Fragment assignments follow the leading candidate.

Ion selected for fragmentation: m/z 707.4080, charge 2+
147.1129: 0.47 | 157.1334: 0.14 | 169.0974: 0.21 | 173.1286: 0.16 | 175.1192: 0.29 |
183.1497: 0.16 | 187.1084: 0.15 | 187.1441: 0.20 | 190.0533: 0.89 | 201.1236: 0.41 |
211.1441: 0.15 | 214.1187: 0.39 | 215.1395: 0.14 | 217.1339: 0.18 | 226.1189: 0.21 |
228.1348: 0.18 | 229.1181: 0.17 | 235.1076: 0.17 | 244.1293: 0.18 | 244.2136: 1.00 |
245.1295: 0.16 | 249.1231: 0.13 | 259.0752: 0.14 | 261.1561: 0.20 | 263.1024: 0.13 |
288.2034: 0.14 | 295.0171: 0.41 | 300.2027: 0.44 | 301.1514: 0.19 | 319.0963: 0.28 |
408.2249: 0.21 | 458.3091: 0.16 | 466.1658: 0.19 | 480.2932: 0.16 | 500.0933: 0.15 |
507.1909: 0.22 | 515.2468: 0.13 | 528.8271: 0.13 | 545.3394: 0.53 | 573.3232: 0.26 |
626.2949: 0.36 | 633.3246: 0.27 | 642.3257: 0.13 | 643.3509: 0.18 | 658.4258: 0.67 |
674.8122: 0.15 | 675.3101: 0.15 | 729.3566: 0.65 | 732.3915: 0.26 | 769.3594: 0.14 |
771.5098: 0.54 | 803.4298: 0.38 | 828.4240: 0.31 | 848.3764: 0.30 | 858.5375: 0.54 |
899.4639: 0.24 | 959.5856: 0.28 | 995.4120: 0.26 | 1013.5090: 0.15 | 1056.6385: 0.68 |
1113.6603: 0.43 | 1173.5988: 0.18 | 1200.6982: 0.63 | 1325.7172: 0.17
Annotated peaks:
| m/z | ion |
|---|---|
| 175.1192 | y1+ +R |
| 288.2034 | y2+ +L |
| 458.3091 | y4+ +AV |
| 545.3394 | y5+ +S |
| 658.4258 | y6+ +L |
| 771.5098 | y7+ +L |
| 858.5375 | y8+ +S |
| 959.5856 | y9+ +T |
| 480.2932 | y9++ |
| 1056.6385 | y10+ +P |
| 528.8271 | y10++ |
| 1113.6603 | y11+ +G |
| 1200.6982 | y12+ +S |
| 214.1187 | b2+ +VN |
| 301.1514 | b3+ +S |
Assignment: VNSGPTSLLSAVLR
Match confidence: 0.99
Also possible: none in contention
Formula: C61H108N18O20; Calculated mass: 1412.7987 Da; Share of listed intensity explained: 32%; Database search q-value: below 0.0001; Source protein: Ras GTPase-activating protein, putative (EHI_182780, C4LV59); Protein's organism: Entamoeba histolytica; Observed mass: 1412.801 Da; Order taken from the database: V1-N2, A11-V12
Likely interfering peptide: GKDVDFDAM(ox)INAVSSFFNK, 3+, precursor 707.67. Ions: y1+ 147.1129, y2+ 261.1561, y3+ 408.2249, b5+ 515.2468, y5+ 642.3257, y6+ 729.3566, y7+ 828.4240, b8+ 848.3764, y8+ 899.4639, b9+ 995.4120, y9+ 1013.5090

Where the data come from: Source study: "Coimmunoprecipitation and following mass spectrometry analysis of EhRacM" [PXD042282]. Sample origin: Entamoeba histolytica HM-1:IMSS. Experimental condition: strain: HM-1:IMSS; material: trophozoites; genotype: HA-EhRacM overexpression; treatment: DSP crosslinking; medium: BIS medium; extract: anti-HA co-immunoprecipitation eluate. Cleavage enzyme: trypsin. The instrument in this experiment was Orbitrap Fusion Lumos.